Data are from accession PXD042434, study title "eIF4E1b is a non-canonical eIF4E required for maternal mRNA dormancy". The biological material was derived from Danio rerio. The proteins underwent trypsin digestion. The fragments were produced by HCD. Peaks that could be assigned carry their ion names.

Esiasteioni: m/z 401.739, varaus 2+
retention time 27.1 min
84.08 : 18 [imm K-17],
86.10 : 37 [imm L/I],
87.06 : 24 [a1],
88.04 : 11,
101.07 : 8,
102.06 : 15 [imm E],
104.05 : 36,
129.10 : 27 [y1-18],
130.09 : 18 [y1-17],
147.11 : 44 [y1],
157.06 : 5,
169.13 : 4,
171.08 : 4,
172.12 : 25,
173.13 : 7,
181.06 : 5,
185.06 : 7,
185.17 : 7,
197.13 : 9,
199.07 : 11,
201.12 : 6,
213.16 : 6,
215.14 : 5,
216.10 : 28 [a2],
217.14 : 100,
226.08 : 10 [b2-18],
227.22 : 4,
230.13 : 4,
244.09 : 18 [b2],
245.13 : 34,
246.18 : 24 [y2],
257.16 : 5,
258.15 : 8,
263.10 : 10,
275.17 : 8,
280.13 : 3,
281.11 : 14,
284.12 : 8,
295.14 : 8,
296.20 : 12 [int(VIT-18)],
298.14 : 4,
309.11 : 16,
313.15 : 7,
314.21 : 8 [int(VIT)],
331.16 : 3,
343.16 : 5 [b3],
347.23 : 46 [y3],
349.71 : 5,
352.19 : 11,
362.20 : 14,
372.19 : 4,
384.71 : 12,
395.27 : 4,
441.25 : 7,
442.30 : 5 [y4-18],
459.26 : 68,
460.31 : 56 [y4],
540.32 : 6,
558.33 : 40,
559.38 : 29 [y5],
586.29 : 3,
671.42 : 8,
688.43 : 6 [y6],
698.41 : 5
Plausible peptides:
1. NEVITVK - 0.80
2. QDVTLVK - 0.20
More than one peptide fits the precursor and some of the fragments.
Neutral mass: 801.463 Da